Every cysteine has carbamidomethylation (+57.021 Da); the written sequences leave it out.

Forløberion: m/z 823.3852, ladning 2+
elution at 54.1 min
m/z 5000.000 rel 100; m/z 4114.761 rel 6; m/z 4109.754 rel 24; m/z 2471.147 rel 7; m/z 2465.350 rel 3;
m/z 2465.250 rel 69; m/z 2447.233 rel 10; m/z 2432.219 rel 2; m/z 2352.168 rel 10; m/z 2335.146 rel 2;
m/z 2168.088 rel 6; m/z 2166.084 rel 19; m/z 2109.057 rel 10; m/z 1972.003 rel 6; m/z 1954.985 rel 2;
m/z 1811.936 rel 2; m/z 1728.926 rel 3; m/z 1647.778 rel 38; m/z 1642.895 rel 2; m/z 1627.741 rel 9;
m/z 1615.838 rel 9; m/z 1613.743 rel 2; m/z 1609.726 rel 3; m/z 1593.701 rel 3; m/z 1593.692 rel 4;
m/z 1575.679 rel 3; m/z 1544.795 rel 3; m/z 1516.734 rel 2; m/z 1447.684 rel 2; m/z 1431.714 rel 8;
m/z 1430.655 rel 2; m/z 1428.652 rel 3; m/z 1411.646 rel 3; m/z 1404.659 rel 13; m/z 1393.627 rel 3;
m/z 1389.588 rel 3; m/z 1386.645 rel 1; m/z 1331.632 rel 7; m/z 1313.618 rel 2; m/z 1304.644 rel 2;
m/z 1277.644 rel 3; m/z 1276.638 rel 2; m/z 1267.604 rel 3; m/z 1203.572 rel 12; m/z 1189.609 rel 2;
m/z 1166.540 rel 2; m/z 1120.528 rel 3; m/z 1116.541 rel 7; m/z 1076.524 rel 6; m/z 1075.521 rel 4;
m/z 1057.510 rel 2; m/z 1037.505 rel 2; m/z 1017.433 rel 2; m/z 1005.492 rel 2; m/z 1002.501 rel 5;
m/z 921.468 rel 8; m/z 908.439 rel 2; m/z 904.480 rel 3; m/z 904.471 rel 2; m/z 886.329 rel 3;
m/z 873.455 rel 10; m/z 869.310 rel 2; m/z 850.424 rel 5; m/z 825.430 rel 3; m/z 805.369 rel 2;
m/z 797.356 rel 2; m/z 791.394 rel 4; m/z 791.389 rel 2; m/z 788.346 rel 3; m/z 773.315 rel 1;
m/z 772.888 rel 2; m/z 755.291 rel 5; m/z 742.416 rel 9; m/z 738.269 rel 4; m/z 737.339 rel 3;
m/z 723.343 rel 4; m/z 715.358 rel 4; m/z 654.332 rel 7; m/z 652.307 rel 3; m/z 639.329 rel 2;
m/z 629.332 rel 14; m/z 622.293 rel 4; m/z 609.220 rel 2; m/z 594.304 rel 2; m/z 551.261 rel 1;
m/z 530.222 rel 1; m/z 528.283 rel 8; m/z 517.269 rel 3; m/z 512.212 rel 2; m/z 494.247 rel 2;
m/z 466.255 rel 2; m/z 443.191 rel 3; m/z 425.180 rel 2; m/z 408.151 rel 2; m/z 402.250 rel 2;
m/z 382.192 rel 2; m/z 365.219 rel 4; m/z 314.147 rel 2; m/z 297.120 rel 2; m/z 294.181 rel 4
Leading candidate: EANQSNEMLTYAFK (confidence 99%)
Elemental formula: C71H108N18O25S
Calculated mass: 1644.7454 Da
Error: +6.4 ppm
Bonds covered: 11 of 13
Stretches of unproven order: E1-A2, F13-K14
Peak assignments: {"y5": 629.332, "y10": 1203.572, "y7": 873.455, "y6": 742.416, "y4": 528.283, "y9": 1116.541, "y11": 1331.632, "b7-H2O": 755.291, "y8": 1002.501, "y3": 365.219, "y12++": 723.343, "y2": 294.181, "b4": 443.191, "y12-NH3": 1428.652, "b8-H2O": 886.329, "b3-H2O": 297.120, "y11-H2O": 1313.618, "b4-H2O": 425.180, "b9": 1017.433, "b5-H2O": 512.212, "b7": 773.315, "b5": 530.222}

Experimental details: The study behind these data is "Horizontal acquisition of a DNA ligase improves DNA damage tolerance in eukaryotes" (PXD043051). organism=Adineta vaga. Experimental condition: material: whole animal soluble protein extract. Proteins were proteolysed with trypsin. What were the spectra measured on? timsTOF Pro.